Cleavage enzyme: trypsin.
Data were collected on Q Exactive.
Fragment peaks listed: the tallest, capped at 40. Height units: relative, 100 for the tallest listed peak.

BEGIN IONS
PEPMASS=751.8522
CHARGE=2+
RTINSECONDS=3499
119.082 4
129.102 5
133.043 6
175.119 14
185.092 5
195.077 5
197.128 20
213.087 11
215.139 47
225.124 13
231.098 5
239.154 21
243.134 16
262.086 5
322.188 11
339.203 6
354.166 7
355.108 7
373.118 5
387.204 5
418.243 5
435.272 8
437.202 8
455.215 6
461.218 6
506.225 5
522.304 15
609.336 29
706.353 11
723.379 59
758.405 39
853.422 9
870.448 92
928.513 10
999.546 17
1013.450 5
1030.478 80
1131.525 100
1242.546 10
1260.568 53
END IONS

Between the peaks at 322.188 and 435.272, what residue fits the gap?
The residue matching the gap of 113.084 is leucine or isoleucine (L/I), residue mass 113.084.

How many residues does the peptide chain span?
Its length is 12 residues.

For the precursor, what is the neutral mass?
The expression (m/z − 1.00728) × 2 evaluates to 1501.690 Da.

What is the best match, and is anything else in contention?
ELETC(cam)FNSSLFR, probability 99%

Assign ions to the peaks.
175.119 (y1+); 322.188 (y2+); 435.272 (y3+); 522.304 (y4+); 609.336 (y5+); 723.379 (y6+); 870.448 (y7+); 1030.478 (y8+); 1131.525 (y9+); 1260.568 (y10+); 243.134 (b2+); 418.243 (y3-NH3+); 706.353 (y6-NH3+); 853.422 (y7-NH3+); 1013.450 (y8-NH3+); 225.124 (b2-H2O+); 354.166 (b3-H2O+); 455.215 (b4-H2O+); 215.139 (a2+); 213.087 (int. ET-H2O); 231.098 (int. ET); 262.086 (int. TC(cam)); 133.043 (imm. C(cam))